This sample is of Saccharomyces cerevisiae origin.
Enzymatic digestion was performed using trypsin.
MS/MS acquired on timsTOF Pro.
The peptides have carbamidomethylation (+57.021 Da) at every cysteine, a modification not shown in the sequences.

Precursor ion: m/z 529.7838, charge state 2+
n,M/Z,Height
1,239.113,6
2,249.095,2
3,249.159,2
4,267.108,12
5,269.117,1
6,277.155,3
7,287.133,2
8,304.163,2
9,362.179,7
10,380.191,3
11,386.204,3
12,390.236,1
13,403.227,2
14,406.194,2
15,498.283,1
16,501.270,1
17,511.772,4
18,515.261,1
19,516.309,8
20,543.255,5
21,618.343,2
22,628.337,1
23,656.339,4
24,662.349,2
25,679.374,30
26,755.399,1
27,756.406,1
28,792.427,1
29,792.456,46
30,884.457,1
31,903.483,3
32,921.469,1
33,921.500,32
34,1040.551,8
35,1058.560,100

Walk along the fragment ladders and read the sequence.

Neutral mass 1057.553 Da (precursor m/z 529.7838, 2+).

y ladder, starting at 19.018 for water plus a proton, read from the C-terminus:
y2 304.163: +285.145 = a gap that could be E + R, or V + W
y3 403.227: +99.064 = V
y4 516.309: +113.082 = L/I
y5 679.374: +163.065 = Y
y6 792.456: +113.082 = L/I
y7 921.500: +129.044 = E
The last y ion falls 137.06 short of MH+, which corresponds to H

Series: b; read from: N-terminus; start: a proton (1.007):
b2 267.108: +266.101 = a gap that could be E + H
b3 380.191: +113.083 = L/I
b4 543.255: +163.064 = Y
b5 656.339: +113.084 = L/I
b6 755.399: +99.060 = V
b7 884.457: +129.058 = E
From the final b ion to the whole peptide (MH+ minus water): 156.09 = R

HEIYLVER is the matched peptide, and its calculated mass is 1057.556 Da. Telling L from I takes more than these masses.

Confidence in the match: near certain, 99%
Fragment assignments: a2+ 239.113 | b2-H2O+ 249.095 | int. IY-CO 249.159 | b2+ 267.108 | int. IY 277.155 | y2-NH3+ 287.133 | y2+ 304.163 | b3-H2O+ 362.179 | b3+ 380.191 | y3-NH3+ 386.204 | int. IYL 390.236 | y3+ 403.227 | int. EIY 406.194 | a4+ 515.261 | y4+ 516.309 | b4+ 543.255 | b5+ 656.339 | y5-NH3+ 662.349 | y5+ 679.374 | b6+ 755.399 | y6+ 792.456 | b7+ 884.457 | y7-H2O+ 903.483 | y7+ 921.500 | p+ 1058.560